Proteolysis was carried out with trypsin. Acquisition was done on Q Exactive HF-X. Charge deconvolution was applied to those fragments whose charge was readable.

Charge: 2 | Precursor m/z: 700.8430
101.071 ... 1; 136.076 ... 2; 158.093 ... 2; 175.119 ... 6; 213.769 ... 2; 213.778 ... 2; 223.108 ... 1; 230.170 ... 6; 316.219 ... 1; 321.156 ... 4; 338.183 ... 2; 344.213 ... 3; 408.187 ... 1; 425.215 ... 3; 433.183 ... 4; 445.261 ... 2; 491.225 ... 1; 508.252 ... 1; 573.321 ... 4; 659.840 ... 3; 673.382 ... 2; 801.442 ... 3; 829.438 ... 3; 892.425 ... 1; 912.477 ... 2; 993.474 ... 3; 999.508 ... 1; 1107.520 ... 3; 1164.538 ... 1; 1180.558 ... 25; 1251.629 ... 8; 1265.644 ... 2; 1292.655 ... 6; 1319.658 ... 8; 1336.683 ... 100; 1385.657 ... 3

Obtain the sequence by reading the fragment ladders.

Precursor (2+) at m/z 700.8430: neutral mass 1399.671 Da.

y series, C-terminal residue first, counted from water plus a proton (19.018):
y1 175.119: +156.101 = R
y2 338.183: +163.064 = Y
y3 425.215: +87.032 = S
Gap from the last y ion to MH+: 975.46 = an unresolved gap

b fragments, read from the N-terminus, starting with one proton (1.007):
b1 344.213: +343.206 = N with the terminal +229.16
b2 445.261: +101.048 = T
b3 573.321: +128.060 = Q
b5 829.438: +256.117 = perhaps Q + Q

Joining the ladders at b 829.438 and y 425.215: 147.03 = M(+15.99)

What the steps support is [TMT6plex]-NTQ(256.117 Da)M[Oxidation]SYR; they leave the rest open.

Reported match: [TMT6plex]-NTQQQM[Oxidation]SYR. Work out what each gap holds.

Gap 256.117 -> QQ (256.117)
Total: 1399.672 Da calculated, 1399.671 Da from the precursor.

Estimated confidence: very strong, 99%
Ion assignments: 101.071: imm Q, 136.076: imm Y, 158.093: y1-NH3, 175.119: y1, 230.170: intact tag, 316.219: a1, 321.156: y2-NH3, 338.183: y2, 344.213: b1, 408.187: y3-NH3, 425.215: y3, 445.261: b2, 508.252: y4-CH4SO, 573.321: b3, 801.442: a5, 829.438: b5, 892.425: y7-CH4SO, 912.477: b6-CH4SO, 993.474: y8-CH4SO, 999.508: b7-CH4SO